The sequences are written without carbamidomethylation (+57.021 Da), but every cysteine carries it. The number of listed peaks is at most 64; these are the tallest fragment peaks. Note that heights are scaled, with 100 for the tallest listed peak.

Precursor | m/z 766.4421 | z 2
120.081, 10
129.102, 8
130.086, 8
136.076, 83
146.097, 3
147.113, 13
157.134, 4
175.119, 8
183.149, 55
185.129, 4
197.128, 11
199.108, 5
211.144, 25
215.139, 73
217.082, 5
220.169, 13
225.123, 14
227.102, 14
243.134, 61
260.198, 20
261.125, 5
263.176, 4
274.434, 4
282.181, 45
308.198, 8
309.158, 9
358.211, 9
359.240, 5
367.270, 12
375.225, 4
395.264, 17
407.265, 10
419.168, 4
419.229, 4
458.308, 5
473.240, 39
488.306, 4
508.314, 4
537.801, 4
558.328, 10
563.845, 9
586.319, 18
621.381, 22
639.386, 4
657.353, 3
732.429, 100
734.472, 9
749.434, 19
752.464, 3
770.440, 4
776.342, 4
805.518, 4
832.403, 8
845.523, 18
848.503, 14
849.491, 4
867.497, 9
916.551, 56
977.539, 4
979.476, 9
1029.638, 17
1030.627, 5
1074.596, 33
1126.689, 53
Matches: {"ELYPIALPFLDIK": 0.99}
Elemental formula: C76H118N14O19; Monoisotopic mass: 1530.8698 Da; Backbone bonds with an ion: 10 of 12; Source protein: Insulin-degrading enzyme (Ide, P22817); Location: 970-982; Protein's organism: Drosophila melanogaster
Matched peaks:
147.113 → y1
260.198 → y2
375.225 → y3
488.306 → y4
732.429 → y6
845.523 → y7
916.551 → y8
1029.638 → y9
1126.689 → y10
563.845 → y10++
243.134 → b2
129.102 → y1-H2O
130.086 → y1-NH3
225.123 → b2-H2O
215.139 → a2
157.134 → internal-IA-CO
183.149 → internal-PI-CO
185.129 → internal-IA
211.144 → internal-PI
261.125 → internal-YP
282.181 → internal-PIA
358.211 → internal-LPF
395.264 → internal-PIAL
473.240 → internal-PFLD
639.386 → internal-PIALPF
120.081 → F immonium
136.076 → Y immonium

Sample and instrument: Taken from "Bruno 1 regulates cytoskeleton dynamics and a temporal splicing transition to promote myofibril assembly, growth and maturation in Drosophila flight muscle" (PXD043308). The biological source of the sample is Drosophila melanogaster. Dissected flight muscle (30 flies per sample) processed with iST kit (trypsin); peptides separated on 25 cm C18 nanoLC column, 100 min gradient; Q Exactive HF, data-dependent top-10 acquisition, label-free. Experimental condition: material: flight muscle. The proteins had been digested by trypsin. Instrument: Q Exactive HF, HCD.